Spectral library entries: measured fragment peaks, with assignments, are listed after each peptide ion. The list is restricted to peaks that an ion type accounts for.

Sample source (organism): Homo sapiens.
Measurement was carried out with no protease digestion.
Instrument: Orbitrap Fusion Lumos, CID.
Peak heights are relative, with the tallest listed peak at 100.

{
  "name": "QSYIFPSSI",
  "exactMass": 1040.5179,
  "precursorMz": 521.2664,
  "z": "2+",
  "peaks": [[403.219,100,"y4"],[639.314,80,"b5"],[550.288,35,"y5"],[492.244,21,"b4"],[621.307,13,"b5-H2O"],[823.397,11,"b7"],[910.430,10,"b8"],[385.208,4,"y4-H2O"],[475.220,4,"b4-NH3"],[219.134,3,"y2"]]
}
Confidence in the match: very high, 99%